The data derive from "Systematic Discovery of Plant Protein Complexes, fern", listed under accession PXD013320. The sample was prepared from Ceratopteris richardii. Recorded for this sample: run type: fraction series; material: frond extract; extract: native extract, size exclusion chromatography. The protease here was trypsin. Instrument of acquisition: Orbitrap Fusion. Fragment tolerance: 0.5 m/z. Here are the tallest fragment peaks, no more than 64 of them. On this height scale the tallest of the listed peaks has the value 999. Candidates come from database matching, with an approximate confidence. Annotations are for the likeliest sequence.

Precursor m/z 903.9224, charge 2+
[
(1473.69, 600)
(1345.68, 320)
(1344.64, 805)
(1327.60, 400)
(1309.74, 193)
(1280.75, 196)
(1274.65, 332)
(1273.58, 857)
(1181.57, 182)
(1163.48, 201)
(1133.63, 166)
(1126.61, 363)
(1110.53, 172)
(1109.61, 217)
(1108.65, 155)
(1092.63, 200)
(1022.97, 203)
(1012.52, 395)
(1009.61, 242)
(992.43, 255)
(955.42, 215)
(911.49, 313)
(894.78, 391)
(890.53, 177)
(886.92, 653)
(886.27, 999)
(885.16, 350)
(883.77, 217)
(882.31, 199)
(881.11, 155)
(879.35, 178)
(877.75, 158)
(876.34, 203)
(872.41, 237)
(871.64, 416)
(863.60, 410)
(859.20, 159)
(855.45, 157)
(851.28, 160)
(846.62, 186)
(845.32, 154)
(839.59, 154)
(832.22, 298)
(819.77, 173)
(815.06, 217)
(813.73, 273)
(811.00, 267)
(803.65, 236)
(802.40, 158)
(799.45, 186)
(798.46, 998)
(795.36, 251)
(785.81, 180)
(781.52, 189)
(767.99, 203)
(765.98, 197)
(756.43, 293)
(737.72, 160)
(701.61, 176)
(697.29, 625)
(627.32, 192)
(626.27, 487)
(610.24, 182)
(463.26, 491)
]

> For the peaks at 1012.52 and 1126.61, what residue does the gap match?
Difference 114.09, in line with asparagine (N) (residue mass 114.04).

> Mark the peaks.
798.46 is y(7) | 1273.58 is y(11) | 1344.64 is y(12) | 697.29 is y(6) | 1473.69 is y(13) | 463.26 is y(4) | 626.27 is y(5) | 1327.60 is b(11)-NH3 or y(12)-NH3 | 1012.52 is y(9) | 894.78 is precursor-H2O++ | 1126.61 is y(10) | 1274.65 is y(11) 13C | 1345.68 is y(12) 13C | 911.49 is y(8) | 811.00 is y(14)++ | 992.43 is b(8)-NH3 | 795.36 is b(6) | 1163.48 is b(10)-H2O | 627.32 is y(5) 13C | 799.45 is y(7) 13C | 1181.57 is b(10) | 879.35 is b(7)-NH3

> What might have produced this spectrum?
WFEAM(ox)NTLTAYTNTK
Assignment confidence: 0.99

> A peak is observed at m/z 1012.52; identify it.
The peak at m/z 1012.52 belongs to y(9), i.e. the last 9 residues (TLTAYTNTK), charge 1+.